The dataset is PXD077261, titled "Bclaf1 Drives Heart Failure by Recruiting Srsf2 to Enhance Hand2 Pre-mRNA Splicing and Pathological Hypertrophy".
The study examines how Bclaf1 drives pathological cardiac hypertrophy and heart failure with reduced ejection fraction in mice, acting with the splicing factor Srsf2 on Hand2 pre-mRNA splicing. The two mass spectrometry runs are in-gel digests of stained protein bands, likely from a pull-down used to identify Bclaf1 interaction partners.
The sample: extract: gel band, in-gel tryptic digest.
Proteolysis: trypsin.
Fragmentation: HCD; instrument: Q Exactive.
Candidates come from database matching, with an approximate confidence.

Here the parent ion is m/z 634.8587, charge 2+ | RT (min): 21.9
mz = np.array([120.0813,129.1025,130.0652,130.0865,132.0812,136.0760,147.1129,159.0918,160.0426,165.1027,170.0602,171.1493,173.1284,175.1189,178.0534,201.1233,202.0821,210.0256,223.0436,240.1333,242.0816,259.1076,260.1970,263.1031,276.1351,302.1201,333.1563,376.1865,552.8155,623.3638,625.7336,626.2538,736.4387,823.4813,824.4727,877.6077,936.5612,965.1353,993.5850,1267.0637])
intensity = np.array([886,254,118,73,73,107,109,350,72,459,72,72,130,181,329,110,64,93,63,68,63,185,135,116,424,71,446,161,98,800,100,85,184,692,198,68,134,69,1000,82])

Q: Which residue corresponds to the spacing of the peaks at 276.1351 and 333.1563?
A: The interval measures 57.0212 and matches glycine (G), residue mass 57.0215.

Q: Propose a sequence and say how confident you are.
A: FQGLSLPTHLR
Est. probability: 0.99

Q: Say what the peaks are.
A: 175.12 is y1, 623.36 is y5, 736.44 is y6, 823.48 is y7, 936.56 is y8, 993.59 is y9, 276.14 is b2, 333.16 is b3, 552.82 is y10-17^2, 259.11 is b2-17, 173.13 is int. LS-28, 201.12 is int. LS, 120.08 is F immonium